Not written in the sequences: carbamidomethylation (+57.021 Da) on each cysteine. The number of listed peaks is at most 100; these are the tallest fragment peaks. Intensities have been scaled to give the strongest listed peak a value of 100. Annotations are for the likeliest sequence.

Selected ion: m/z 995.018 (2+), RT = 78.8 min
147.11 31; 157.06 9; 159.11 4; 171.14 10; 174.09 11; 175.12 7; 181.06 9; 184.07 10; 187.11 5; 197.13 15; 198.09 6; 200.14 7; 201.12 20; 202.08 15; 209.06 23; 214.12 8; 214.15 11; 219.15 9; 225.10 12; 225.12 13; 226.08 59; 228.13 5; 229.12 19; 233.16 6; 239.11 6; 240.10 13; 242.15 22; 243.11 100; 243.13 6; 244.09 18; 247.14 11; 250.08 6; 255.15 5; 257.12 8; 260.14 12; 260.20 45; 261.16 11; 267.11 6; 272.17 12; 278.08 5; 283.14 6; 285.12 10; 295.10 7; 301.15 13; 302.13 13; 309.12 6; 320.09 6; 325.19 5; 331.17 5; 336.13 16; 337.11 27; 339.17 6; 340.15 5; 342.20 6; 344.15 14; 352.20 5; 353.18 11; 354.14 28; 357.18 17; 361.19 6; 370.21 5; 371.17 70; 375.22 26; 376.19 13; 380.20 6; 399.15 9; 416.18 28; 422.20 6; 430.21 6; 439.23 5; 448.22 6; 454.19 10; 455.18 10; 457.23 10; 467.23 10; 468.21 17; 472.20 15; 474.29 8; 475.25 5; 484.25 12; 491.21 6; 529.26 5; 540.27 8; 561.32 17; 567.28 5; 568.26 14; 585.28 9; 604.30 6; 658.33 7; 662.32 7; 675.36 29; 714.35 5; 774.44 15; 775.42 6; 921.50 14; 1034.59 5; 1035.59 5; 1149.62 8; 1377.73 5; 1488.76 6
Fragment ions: y1 at 147.11; y2 at 260.20; y3 at 375.22; y4 at 474.29; y5 at 561.32; y6 at 675.36; y7 at 774.44; y8 at 921.50; y9 at 1034.59; y10 at 1149.62; y12 at 1377.73; b2 at 243.11; b3 at 371.17; b4 at 484.25; y6-NH3 at 658.33; y13-NH3 at 1488.76; b2-H2O at 225.10; b2-NH3 at 226.08; b3-NH3 at 354.14; b4-NH3 at 467.23; int VNS-H2O at 283.14; int VNS at 301.15; int SVD at 302.13; int LDI at 342.20; int DLD at 344.15; int LQD at 357.18; int QQL at 370.21; int DIF at 376.19; int NSVD at 416.18; int FVNS at 448.22; int DLDI at 457.23; int QDLD at 472.20; int DIFV at 475.25; y9 isotope at 1035.59
Ranked matches: {"NQQLQDLDIFVNSVDIK": "moderate", "NQQLQDLDLFVNSVDLK": "very weak"}

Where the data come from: Enzyme used for proteolysis: trypsin. Fragmentation was carried out by HCD.